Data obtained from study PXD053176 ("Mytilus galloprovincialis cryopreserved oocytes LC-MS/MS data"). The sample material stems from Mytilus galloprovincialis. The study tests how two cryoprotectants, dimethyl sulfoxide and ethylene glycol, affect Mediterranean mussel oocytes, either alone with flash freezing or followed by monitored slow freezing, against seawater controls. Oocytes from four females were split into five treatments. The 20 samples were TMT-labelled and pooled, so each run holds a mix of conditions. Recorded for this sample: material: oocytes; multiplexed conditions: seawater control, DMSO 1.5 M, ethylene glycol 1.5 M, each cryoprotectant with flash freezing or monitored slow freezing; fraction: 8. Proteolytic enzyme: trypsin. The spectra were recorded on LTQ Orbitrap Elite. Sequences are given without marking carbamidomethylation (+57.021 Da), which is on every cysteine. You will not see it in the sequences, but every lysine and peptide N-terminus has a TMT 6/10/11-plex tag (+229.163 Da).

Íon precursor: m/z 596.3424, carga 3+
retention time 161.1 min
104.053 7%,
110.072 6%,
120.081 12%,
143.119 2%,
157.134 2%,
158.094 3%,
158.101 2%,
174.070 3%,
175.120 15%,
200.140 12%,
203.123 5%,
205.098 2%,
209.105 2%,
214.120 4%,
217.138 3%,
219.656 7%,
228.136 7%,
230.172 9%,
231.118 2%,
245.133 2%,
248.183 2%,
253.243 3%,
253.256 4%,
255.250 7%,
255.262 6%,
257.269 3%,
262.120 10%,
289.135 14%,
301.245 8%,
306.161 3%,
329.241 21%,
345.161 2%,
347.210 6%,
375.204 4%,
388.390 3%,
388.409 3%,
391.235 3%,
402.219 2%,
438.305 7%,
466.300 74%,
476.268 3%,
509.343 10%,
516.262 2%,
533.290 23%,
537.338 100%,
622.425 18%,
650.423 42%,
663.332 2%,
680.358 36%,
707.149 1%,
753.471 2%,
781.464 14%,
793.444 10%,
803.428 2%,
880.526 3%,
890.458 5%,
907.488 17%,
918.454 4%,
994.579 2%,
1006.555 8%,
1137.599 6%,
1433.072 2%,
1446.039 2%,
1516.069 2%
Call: VHAIMVNIFGGIMR - 99%
Modified residues: only the fixed ones
Precursor mass error: +5.9 ppm
Matched intensity: 89%
Backbone bonds with an ion: 12 of 13
Protein match: Succinate--CoA ligase [ADP-forming] subunit beta, mitochondrial (MGAL_10B061959, A0A8B6DSZ3)
Position in protein: 390-403
Measured neutral mass: 1786.005 Da
Stretches of unproven order: G11-I12
Fragment assignments:
104.053 7% M immonium,
110.072 6% H immonium,
120.081 12% F immonium,
143.119 2% ?,
157.134 2% ?,
158.094 3% y1-NH3,
158.101 2% ?,
174.070 3% ?,
175.120 15% y1,
200.140 12% int NI-CO,
203.123 5% int MV-CO,
205.098 2% int FG,
209.105 2% int HA,
214.120 4% int VN,
217.138 3% int IM-CO,
219.656 7% ?,
228.136 7% int NI,
230.172 9% cleaved tag,
231.118 2% int MV,
245.133 2% int IM,
248.183 2% ?,
253.243 3% ?,
253.256 4% ?,
255.250 7% ?,
255.262 6% ?,
257.269 3% ?,
262.120 10% int FGG,
289.135 14% y2-NH3,
301.245 8% a1,
306.161 3% y2,
329.241 21% b1,
345.161 2% int MVN,
347.210 6% ?,
375.204 4% int NIF,
388.390 3% ?,
388.409 3% ?,
391.235 3% b5++,
402.219 2% y3-NH3,
438.305 7% a2,
466.300 74% b2,
476.268 3% y4,
509.343 10% a3,
516.262 2% y5-NH3,
533.290 23% y5,
537.338 100% b3,
622.425 18% a4,
650.423 42% b4,
663.332 2% y6-NH3,
680.358 36% y6,
707.149 1% ?,
753.471 2% a5,
781.464 14% b5,
793.444 10% y7,
803.428 2% ?,
880.526 3% b6,
890.458 5% y8-NH3,
907.488 17% y8,
918.454 4% ?,
994.579 2% b7,
1006.555 8% y9,
1137.599 6% y10,
1433.072 2% ?,
1446.039 2% ?,
1516.069 2% ?